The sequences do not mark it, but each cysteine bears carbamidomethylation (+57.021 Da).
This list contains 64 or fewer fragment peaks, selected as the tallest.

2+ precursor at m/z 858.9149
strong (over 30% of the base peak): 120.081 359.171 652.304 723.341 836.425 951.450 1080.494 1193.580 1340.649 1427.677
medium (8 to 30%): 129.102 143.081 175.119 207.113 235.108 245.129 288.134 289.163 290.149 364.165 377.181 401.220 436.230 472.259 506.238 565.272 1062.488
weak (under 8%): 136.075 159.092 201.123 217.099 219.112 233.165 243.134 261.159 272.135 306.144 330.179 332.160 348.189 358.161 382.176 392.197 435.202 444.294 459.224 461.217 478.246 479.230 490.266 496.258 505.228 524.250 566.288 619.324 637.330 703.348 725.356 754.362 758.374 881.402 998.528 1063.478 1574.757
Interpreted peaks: 175.119 -> y1 +R, 289.163 -> y2 +N, 436.230 -> y3 +F, 565.272 -> y4 +E, 652.304 -> y5 +S, 723.341 -> y6 +A, 836.425 -> y7 +I, 951.450 -> y8 +D, 1080.494 -> y9 +E, 1193.580 -> y10 +L, 1340.649 -> y11 +F, 1427.677 -> y12 +S, 1574.757 -> y13 +F, 143.081 -> b2 +AA, 290.149 -> b3 +F, 377.181 -> b4 +S, 524.250 -> b5 +F, 637.330 -> b6 +L, 881.402 -> b8 +ED, 1062.488 -> y9-H2O, 359.171 -> b4-H2O, 506.238 -> b5-H2O, 619.324 -> b6-H2O, 496.258 -> a5, 207.113 -> int FS-CO, 217.099 -> int FS-H2O, 219.112 -> int AF, 233.165 -> int FL-CO, 235.108 -> int FS, 243.134 -> int LE, 261.159 -> int FL, 288.134 -> int AFS-H2O, 306.144 -> int AFS, 330.179 -> int SFL-H2O, 348.189 -> int SFL, 358.161 -> int LED, 364.165 -> int FSF-H2O, 382.176 -> int FSF, 505.228 -> int FLED, 120.081 -> Imm-F
Possible peptides:
#1 AAFSFLEDIASEFNR [0.99]
Modifications: none
Calculated mass: 1715.8155 Da
Mass error: -0.1 ppm
Explained intensity: 87%
Bond coverage: 13 of 14
Protein's organism: Nematostella vectensis
Measured neutral mass: 1715.815 Da

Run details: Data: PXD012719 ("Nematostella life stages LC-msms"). Sample source (organism): Nematostella vectensis. The proteins had been digested by trypsin. Tandem mass spectra were obtained on Q Exactive. These are deconvoluted peaks, so an ion of higher charge, the precursor included, can appear at its 1+ m/z.